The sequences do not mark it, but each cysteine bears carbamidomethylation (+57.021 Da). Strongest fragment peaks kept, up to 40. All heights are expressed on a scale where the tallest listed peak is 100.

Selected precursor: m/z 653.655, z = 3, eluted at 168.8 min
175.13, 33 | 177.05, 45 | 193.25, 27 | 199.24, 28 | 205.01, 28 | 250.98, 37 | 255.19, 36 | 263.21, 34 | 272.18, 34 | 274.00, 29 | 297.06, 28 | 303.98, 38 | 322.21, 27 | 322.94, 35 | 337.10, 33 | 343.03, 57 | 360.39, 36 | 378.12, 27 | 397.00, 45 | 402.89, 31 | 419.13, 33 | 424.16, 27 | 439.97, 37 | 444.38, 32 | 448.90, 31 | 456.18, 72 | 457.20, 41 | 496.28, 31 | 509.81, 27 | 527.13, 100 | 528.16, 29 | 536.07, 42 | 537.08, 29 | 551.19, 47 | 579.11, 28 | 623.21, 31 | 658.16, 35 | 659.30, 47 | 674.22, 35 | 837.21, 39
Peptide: M(ox)GDFGVVDYTSLMALAPR [0.95] / MGDFGVVDYTSLM(ox)ALAPR [0.05]
Share of listed intensity explained: 37%
Bond coverage: 10 of 17
Precursor neutral mass: 1957.943 Da
Peak identities, taking the likeliest candidate: 175.13 (y1), 177.05 (a2), 205.01 (b2), 272.18 (y2), 343.03 (y3), 456.18 (y4), 527.13 (y5), 528.16 (y5 isotope), 551.19 (b10++), 623.21 (b6), 658.16 (y6), 837.21 (b8)

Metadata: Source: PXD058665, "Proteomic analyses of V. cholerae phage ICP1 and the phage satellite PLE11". The study's record names Vibrio cholerae O1 biovar El Tor str. N16961 and Vibrio phage ICP1_2006_E. The study asks whether the phage satellite PLE11 builds hybrid tails from its own and ICP1 phage tail proteins. Purified virions from ICP1 infection of PLE-negative Vibrio cholerae (ICP1 virions) and of PLE11-positive V. cholerae (PLE11 virions) were analysed by gel-based proteomics to find their structural protein composition. Recorded for this sample: strain: ICP1_2006_Dha_E deltaCRISPR deltacas2-3; material: purified ICP1 virions; genotype: PLE-negative host; treatment: infection with ICP1_2006_Dha_E deltaCRISPR deltacas2-3 at MOI 2.5. Cleavage enzyme: trypsin. Peptides were fragmented with HCD and the spectra were recorded on Orbitrap Fusion Lumos. Fragment m/z values are accurate only to about 0.5.